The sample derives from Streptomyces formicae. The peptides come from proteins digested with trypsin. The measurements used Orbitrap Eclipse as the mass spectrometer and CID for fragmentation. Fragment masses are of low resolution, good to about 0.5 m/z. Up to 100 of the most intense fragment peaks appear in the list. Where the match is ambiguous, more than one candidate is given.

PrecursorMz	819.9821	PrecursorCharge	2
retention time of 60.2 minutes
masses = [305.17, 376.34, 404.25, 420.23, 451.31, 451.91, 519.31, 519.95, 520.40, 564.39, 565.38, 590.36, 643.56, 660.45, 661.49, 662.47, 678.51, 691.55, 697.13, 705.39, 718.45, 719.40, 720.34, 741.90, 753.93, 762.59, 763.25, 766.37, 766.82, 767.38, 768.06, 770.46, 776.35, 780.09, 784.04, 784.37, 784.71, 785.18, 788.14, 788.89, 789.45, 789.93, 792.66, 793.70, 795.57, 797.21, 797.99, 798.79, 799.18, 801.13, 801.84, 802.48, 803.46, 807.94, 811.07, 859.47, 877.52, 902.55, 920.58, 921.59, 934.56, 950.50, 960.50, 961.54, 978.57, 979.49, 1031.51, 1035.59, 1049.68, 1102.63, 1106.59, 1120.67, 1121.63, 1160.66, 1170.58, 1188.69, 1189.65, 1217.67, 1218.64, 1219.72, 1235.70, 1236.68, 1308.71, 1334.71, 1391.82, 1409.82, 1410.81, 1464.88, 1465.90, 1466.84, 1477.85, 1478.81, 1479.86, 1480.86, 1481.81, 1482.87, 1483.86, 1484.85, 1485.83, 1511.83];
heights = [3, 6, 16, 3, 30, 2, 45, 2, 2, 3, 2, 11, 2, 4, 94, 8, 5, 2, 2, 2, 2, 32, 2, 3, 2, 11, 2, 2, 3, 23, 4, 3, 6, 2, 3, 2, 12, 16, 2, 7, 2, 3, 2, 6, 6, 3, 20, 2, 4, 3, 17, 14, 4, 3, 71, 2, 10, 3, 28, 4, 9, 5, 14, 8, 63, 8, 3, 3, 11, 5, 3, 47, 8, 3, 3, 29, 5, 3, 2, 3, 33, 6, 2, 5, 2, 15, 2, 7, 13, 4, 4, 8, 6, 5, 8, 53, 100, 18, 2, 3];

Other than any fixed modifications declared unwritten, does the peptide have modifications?
Reportable modification: yes; a TMTpro tag on the N-terminus and a TMTpro tag on K10.

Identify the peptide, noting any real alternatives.
(tmtpro)-VDAETGTPLK(tmtpro) (99%)

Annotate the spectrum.
  451.31 y(1)
  564.39 y(2)
  661.49 y(3)
  762.59 y(4)
  920.58 y(6)
  1049.68 y(7)
  1120.67 y(8)
  1235.70 y(9)
  404.25 b(1)
  519.31 b(2)
  590.36 b(3)
  719.40 b(4)
  877.52 b(6)
  978.57 b(7)
  1188.69 b(9)
  902.55 y(6)-18
  1102.63 y(8)-18
  1217.67 y(9)-18
  859.47 b(6)-18
  960.50 b(7)-18
  1170.58 b(9)-18
  376.34 a(1)
  950.50 a(7)
  1160.66 a(9)
  802.48 b(5)-18 or y(5)-17
  811.07 precursor-18^2
  662.47 y(3) isotope
  720.34 b(4) isotope
  921.59 y(6) isotope
  961.54 b(7)-18 isotope
  979.49 b(7) isotope
  1121.63 y(8) isotope
  1189.65 b(9) isotope
  1236.68 y(9) isotope

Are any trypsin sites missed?
It has none.

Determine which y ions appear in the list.
y1, y2, y3, y4, y6, y7, y8 and y9.

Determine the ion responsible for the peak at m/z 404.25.
It is b(1) at m/z 404.25: the first residue (V), charge 1+.